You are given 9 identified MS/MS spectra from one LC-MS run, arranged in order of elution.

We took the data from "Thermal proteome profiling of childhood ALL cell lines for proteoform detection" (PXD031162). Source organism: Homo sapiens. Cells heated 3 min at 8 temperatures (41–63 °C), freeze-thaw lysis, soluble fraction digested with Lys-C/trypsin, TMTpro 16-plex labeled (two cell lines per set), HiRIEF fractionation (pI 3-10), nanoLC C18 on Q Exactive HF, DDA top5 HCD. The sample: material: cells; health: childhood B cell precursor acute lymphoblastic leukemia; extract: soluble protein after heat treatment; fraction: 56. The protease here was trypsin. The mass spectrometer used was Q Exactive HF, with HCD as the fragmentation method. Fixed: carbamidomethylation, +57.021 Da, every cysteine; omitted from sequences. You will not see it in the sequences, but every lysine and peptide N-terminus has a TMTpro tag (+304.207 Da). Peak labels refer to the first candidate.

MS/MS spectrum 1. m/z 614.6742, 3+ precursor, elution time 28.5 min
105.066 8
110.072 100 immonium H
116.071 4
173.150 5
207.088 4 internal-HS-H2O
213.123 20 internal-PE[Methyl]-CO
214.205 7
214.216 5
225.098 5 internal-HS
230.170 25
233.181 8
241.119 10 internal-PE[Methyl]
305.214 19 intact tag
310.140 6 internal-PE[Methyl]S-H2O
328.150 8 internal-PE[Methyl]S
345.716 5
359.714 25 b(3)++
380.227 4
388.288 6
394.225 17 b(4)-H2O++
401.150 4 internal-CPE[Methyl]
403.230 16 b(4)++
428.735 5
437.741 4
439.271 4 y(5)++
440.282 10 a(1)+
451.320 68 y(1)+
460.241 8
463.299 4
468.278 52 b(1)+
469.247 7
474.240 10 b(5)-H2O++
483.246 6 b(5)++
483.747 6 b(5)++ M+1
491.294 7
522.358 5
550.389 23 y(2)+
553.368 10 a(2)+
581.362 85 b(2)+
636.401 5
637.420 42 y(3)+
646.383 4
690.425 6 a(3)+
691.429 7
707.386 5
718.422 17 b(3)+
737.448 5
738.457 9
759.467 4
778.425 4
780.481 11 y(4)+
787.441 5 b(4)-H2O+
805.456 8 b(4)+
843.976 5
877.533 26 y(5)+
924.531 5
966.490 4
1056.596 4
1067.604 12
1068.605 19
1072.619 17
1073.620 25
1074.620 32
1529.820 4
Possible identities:
1. YLHSCPE[Methyl]SVK (confidence 90%)
Modified residues: methylation on E7 | Precursor error: +0.3 ppm | Source protein: 5'-nucleotidase domain-containing protein 1 (NT5DC1, Q5TFE4) | Neutral mass: 1841.001 Da

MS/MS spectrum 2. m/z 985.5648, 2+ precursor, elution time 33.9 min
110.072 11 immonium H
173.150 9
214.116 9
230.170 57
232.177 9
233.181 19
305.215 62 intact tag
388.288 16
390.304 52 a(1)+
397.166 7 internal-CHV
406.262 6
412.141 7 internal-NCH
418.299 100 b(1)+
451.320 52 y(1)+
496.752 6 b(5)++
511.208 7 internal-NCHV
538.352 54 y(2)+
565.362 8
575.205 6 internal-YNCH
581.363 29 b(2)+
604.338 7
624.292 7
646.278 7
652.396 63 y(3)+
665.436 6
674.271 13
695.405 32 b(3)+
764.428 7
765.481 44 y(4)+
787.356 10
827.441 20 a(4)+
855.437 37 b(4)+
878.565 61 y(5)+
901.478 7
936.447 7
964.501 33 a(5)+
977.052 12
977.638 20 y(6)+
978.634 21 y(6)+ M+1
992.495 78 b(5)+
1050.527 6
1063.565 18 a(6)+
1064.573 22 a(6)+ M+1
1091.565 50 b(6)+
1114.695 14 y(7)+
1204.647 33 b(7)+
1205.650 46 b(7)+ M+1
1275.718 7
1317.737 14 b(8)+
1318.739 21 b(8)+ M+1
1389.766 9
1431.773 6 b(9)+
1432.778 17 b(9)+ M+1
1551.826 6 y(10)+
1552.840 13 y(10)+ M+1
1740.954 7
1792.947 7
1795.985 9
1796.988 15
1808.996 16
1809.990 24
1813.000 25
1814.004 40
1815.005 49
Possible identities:
1. IYNCHVLLNSK via the M+1 peak (confidence 99%)
Modified residues: only the fixed ones | Source protein: Deaminated glutathione amidase (NIT1, Q86X76) | Neutral mass: 1969.115 Da (M+1 peak)

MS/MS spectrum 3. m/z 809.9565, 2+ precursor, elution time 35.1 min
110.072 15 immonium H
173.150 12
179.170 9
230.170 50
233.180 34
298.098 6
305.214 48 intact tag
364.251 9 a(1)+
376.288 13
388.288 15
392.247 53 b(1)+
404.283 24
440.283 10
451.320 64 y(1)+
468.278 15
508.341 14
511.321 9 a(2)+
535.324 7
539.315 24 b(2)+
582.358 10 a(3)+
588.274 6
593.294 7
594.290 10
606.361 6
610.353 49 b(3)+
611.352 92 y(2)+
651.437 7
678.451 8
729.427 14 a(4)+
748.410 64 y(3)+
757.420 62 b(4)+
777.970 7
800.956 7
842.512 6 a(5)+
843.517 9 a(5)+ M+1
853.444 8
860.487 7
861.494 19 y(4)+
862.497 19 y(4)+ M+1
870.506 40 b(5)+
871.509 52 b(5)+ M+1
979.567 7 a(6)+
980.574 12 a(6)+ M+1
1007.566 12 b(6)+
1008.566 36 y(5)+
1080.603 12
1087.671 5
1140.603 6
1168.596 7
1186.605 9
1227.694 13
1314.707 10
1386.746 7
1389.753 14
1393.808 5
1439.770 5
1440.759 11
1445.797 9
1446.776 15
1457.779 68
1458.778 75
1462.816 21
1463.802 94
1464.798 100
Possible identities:
1. SFAFLHCK via the M+1 peak (confidence 99%)
Modified residues: only the fixed ones | Source protein: Transcription elongation factor SPT5 (SUPT5H, O00267) | Neutral mass: 1617.898 Da (M+1 peak)

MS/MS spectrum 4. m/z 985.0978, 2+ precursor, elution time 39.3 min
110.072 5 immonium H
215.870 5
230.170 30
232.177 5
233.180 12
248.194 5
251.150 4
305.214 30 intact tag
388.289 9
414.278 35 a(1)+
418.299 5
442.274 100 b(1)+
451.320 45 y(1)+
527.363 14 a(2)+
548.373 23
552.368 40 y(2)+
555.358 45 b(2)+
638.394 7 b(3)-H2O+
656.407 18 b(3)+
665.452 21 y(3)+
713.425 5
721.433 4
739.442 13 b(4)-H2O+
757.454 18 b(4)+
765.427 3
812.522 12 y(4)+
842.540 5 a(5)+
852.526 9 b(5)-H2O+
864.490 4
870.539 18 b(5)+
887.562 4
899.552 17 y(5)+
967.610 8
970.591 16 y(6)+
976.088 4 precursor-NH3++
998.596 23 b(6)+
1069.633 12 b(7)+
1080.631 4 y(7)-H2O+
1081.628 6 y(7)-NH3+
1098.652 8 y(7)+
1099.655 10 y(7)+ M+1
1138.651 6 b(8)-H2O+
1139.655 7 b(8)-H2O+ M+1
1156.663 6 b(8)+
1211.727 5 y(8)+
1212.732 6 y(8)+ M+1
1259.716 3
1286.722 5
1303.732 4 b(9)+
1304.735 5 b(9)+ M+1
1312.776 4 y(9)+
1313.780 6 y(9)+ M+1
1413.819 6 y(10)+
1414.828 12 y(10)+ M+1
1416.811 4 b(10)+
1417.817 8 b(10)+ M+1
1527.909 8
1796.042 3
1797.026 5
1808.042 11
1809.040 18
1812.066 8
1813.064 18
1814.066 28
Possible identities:
1. HITTLQASFLTK via the M+1 peak (confidence 99%)
Modified residues: only the fixed ones | Source protein: Ras-related protein Rab-21 (RAB21, Q9UL25) | Neutral mass: 1968.181 Da (M+1 peak)

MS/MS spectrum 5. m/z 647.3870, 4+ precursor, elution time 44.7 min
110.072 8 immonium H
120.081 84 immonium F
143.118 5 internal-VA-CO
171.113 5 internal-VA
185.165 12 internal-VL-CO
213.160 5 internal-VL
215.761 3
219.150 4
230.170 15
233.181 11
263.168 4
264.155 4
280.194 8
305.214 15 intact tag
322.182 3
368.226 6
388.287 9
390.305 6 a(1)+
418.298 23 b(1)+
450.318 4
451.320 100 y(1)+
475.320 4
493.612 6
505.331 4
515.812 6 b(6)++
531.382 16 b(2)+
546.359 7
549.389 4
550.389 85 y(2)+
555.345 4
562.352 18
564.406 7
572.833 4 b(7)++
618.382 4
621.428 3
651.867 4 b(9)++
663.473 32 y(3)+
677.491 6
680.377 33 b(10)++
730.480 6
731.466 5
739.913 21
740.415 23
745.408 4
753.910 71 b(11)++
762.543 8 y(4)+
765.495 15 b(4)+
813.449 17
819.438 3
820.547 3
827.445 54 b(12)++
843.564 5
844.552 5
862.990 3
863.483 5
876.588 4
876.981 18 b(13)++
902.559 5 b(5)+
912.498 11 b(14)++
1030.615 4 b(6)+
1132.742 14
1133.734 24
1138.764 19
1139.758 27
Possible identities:
1. ILPHHQNTGGFFVAVLVK via the M+1 peak (confidence 99%)
Modified residues: only the fixed ones | Source protein: RNA cytosine C(5)-methyltransferase NSUN2 (NSUN2, Q08J23) | Neutral mass: 2585.519 Da (M+1 peak)

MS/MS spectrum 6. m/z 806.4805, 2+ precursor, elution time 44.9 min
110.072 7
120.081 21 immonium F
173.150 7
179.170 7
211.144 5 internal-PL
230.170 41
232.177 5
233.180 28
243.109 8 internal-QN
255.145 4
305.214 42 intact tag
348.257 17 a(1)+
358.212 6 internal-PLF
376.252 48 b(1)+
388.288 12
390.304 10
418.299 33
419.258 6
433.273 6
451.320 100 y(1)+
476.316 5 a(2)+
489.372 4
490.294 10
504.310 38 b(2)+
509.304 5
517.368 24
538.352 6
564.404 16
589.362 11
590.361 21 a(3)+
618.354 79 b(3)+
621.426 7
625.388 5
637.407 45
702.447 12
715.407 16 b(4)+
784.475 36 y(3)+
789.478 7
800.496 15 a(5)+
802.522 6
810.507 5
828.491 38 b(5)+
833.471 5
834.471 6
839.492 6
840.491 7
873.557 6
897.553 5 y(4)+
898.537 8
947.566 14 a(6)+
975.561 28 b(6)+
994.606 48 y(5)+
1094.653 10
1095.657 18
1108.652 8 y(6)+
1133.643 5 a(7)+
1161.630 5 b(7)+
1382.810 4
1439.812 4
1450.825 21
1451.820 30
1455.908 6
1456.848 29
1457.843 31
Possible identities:
1. AQNPLFWK (confidence 99%)
Modified residues: only the fixed ones | Precursor error: +2.1 ppm | Source protein: Protein Hikeshi (HIKESHI, Q53FT3) | Neutral mass: 1610.946 Da | Termini: one end was not made by the enzyme

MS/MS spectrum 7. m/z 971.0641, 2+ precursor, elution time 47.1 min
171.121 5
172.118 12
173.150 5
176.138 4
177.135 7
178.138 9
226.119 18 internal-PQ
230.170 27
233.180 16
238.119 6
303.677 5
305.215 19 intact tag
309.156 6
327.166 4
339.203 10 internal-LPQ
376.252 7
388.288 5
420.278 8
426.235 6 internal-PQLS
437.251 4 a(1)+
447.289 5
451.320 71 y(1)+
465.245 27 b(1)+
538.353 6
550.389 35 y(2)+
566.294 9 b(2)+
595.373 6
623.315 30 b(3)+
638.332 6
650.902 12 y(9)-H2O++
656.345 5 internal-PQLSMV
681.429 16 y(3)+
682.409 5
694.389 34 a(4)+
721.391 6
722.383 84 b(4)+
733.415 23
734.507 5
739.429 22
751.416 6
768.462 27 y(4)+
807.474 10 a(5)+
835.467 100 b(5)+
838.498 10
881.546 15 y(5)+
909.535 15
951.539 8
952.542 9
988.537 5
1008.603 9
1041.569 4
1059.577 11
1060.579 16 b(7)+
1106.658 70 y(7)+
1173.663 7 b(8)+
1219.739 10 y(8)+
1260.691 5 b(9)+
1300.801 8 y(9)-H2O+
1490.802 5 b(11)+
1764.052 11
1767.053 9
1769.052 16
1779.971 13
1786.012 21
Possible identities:
1. CTGVLPQLSMVK (confidence 99%)
Modified residues: only the fixed ones | Precursor error: +2.7 ppm | Source protein: DNA replication licensing factor MCM2 (MCM2, P49736) | Neutral mass: 1940.114 Da | Termini: one end was not made by the enzyme

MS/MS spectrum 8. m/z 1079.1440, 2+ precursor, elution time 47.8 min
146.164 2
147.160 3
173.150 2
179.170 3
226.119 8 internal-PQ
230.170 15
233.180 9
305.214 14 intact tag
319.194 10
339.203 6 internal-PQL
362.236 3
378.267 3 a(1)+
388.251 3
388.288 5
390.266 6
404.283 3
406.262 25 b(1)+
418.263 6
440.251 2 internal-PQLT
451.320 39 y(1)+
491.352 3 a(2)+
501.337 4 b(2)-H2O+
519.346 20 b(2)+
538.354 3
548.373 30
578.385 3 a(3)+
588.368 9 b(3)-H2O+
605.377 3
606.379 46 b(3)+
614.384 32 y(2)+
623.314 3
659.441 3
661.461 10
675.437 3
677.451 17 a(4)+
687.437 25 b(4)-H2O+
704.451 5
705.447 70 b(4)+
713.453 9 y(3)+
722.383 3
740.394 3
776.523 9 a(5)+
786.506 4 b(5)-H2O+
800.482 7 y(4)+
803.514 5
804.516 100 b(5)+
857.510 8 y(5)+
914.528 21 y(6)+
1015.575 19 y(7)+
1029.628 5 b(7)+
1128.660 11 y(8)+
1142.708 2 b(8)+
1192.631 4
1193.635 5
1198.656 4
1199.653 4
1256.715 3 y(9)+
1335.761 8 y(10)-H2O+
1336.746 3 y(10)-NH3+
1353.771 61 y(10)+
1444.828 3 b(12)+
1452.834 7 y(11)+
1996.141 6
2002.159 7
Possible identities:
1. TLSVVPQLTGGSVYK (confidence 99%)
Modified residues: only the fixed ones | Precursor error: +1.5 ppm | Source protein: Protein transport protein Sec24C (SEC24C, P53992) | Neutral mass: 2156.273 Da | Termini: one end was not made by the enzyme

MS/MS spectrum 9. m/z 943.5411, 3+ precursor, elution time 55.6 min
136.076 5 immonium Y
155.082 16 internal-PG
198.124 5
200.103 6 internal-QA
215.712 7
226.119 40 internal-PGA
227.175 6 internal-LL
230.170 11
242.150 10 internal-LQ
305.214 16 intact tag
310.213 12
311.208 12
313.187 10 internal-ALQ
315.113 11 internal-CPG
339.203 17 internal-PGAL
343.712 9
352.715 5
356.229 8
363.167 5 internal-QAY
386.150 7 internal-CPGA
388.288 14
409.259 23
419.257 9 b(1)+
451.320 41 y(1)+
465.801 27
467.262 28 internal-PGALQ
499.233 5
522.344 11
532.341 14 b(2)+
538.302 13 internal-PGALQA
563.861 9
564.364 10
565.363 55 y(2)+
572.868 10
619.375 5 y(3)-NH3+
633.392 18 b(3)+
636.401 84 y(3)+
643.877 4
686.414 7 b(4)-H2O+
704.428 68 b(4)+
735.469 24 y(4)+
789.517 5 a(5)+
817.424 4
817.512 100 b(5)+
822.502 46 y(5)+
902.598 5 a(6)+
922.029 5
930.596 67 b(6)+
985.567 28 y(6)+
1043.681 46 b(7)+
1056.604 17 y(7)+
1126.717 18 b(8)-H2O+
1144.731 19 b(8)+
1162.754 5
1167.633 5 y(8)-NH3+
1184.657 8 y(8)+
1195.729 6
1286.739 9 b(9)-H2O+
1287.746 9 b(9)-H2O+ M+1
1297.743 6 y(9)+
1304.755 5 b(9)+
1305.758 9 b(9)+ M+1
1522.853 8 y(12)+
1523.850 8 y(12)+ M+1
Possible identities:
1. NLTALLLTCPGALQAYSVANK via the M+2 peak (confidence 99%)
Modified residues: only the fixed ones | Source protein: Phosphoinositide 3-kinase adapter protein 1 (PIK3AP1, Q6ZUJ8) | Neutral mass: 2827.601 Da (M+2 peak)